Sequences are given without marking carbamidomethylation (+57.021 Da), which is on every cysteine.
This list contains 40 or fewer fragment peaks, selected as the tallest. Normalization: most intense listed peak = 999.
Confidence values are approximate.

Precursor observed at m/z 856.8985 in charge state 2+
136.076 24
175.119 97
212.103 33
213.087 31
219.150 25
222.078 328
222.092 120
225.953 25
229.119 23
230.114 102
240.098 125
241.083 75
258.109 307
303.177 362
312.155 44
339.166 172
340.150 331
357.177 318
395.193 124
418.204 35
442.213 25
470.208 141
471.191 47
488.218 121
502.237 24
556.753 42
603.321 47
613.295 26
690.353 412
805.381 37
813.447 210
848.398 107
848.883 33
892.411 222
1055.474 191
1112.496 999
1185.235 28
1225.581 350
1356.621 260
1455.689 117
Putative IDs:
* QEVMIGYSDSGKDAGR (0.99)
Modified residues: none
Molecular formula: C70H113N21O27S
Monoisotopic mass: 1711.7835 Da
Share of listed intensity explained: 81%
Cleavages seen: 12 of 15
Neutral mass: 1711.782 Da
Ions assigned: [(1112.50, "y11"), (690.35, "y7"), (303.18, "y3"), (1225.58, "y12"), (340.15, "b3-NH3"), (357.18, "b3"), (258.11, "b2"), (1356.62, "y13"), (892.41, "y9"), (1055.47, "y10"), (339.17, "b3-H2O"), (470.21, "b4-H2O"), (240.10, "b2-H2O"), (488.22, "b4"), (1455.69, "y14"), (230.11, "a2"), (175.12, "y1"), (241.08, "b2-NH3"), (603.32, "y6"), (471.19, "b4-NH3"), (556.75, "y11++"), (805.38, "y8"), (418.20, "y4"), (613.30, "y12++"), (136.08, "Y immonium"), (229.12, "internal-EV")]

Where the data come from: The sample derives from Cajanus cajan. Sample conditions: material: leaf. enzyme=trypsin. Mass spectrometer used: Q Exactive HF.